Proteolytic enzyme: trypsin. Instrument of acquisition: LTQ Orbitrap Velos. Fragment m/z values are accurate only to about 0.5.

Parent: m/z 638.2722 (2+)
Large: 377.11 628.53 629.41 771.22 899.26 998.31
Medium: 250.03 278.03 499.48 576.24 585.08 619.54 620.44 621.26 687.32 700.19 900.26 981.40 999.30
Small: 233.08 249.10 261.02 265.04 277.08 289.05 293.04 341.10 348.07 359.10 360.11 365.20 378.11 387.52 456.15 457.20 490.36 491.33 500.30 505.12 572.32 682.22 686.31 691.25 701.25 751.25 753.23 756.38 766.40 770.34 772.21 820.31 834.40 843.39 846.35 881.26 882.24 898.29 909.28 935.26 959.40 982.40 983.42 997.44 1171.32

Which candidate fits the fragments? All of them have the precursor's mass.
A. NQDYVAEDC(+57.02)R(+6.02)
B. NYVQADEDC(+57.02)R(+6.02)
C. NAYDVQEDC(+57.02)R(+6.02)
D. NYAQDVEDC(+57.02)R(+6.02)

NYVQADEDC(+57.02)R(+6.02), choice B. Count of matched b and y ions: 8 for A, 15 for B, 6 for C and 9 for D.

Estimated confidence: 99%
Marked peaks: 899.26 = y7+; 998.31 = y8+; 771.22 = y6+; 377.11 = b3+; 700.19 = y5+; 585.08 = y4+; 278.03 = b2+; 250.03 = a2+; 576.24 = b5+; 900.26 = y7+ 13C; 981.40 = y8-NH3+; 999.30 = y8+ 13C; 572.32 = y9-H2O++; 882.24 = y7-NH3+; 505.12 = b4+; 982.40 = y8-NH3+ 13C; 341.10 = y2+; 456.15 = y3+; 772.21 = y6+ 13C; 935.26 = b8+; 881.26 = y7-H2O+; 691.25 = b6+; 378.11 = b3+ 13C; 360.11 = b3-NH3+; 359.10 = b3-H2O+; 820.31 = b7+; 261.02 = b2-NH3+; 701.25 = y5+ 13C; 753.23 = y6-H2O+; 682.22 = y5-H2O+